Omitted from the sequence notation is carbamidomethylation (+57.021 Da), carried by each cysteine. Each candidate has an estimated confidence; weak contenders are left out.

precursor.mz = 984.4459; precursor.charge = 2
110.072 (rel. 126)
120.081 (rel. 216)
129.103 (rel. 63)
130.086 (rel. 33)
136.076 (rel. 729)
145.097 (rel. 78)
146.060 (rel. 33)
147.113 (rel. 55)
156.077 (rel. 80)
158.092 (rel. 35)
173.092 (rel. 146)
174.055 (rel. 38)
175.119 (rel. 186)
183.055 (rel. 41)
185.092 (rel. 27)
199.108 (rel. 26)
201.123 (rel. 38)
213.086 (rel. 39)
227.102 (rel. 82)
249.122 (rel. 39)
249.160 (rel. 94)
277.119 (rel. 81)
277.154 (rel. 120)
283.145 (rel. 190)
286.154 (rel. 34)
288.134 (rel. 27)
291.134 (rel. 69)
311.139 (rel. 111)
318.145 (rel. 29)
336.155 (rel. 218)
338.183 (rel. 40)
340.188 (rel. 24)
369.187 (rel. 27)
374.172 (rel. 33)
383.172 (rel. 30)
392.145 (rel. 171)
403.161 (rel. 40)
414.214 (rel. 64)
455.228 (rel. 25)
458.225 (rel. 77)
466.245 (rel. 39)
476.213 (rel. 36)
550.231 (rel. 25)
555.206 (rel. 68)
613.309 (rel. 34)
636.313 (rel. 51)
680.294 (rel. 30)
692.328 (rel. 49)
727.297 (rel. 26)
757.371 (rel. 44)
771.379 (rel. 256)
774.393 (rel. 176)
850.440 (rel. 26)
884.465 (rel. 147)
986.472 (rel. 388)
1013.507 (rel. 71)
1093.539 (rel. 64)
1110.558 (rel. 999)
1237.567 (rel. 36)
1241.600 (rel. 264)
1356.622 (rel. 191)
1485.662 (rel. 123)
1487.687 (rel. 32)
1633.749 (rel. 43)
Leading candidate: TAYFEDMPEIGTFQYR
Reliability: 99%
PTMs: none | Chemical formula: C90H126N20O28S | Calculated mass: 1966.8771 Da | Precursor error: +0.1 ppm | Explained intensity: 69% | Bond coverage: 13 of 15 | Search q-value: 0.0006 | Observed mass: 1966.877 Da | Residues whose order the peaks leave open: T1-A2, G11-T12
Assigned peaks:
110.072 (rel. 126) ?
120.081 (rel. 216) Imm-F
129.103 (rel. 63) ?
130.086 (rel. 33) ?
136.076 (rel. 729) Imm-Y
145.097 (rel. 78) a2
146.060 (rel. 33) ?
147.113 (rel. 55) ?
156.077 (rel. 80) ?
158.092 (rel. 35) y1-NH3
173.092 (rel. 146) b2
174.055 (rel. 38) ?
175.119 (rel. 186) y1
183.055 (rel. 41) ?
185.092 (rel. 27) ?
199.108 (rel. 26) int(PE-CO)
201.123 (rel. 38) ?
213.086 (rel. 39) ?
227.102 (rel. 82) int(PE)
249.122 (rel. 39) int(TF)
249.160 (rel. 94) ?
277.119 (rel. 81) int(FE)
277.154 (rel. 120) ?
283.145 (rel. 190) int(YF-CO)
286.154 (rel. 34) ?
288.134 (rel. 27) ?
291.134 (rel. 69) ?
311.139 (rel. 111) int(YF)
318.145 (rel. 29) b3-H2O
336.155 (rel. 218) b3
338.183 (rel. 40) y2
340.188 (rel. 24) int(PEI)
369.187 (rel. 27) ?
374.172 (rel. 33) ?
383.172 (rel. 30) ?
392.145 (rel. 171) int(FED)
403.161 (rel. 40) ?
414.214 (rel. 64) ?
455.228 (rel. 25) ?
458.225 (rel. 77) ?
466.245 (rel. 39) y3
476.213 (rel. 36) ?
550.231 (rel. 25) ?
555.206 (rel. 68) int(YFED)
613.309 (rel. 34) y4
636.313 (rel. 51) ?
680.294 (rel. 30) ?
692.328 (rel. 49) ?
727.297 (rel. 26) b6
757.371 (rel. 44) ?
771.379 (rel. 256) y6
774.393 (rel. 176) ?
850.440 (rel. 26) ?
884.465 (rel. 147) y7
986.472 (rel. 388) ?
1013.507 (rel. 71) y8
1093.539 (rel. 64) y9-NH3
1110.558 (rel. 999) y9
1237.567 (rel. 36) ?
1241.600 (rel. 264) y10
1356.622 (rel. 191) y11
1485.662 (rel. 123) y12
1487.687 (rel. 32) ?
1633.749 (rel. 43) ?

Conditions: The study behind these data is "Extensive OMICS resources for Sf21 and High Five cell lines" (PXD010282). The study covers Spodoptera frugiperda and Trichoplusia ni. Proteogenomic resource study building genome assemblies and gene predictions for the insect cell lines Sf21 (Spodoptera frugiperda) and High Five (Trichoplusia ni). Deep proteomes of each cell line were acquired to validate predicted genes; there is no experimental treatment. Conditions of this sample: strain: Sf21; material: cells; extract: tryptic peptides, high pH reversed-phase prefractionated; method: MaxQuant Andromeda peak list, HCD FTMS. Digested with trypsin. Fragments with a clear isotope pattern were recalculated as singly charged ions.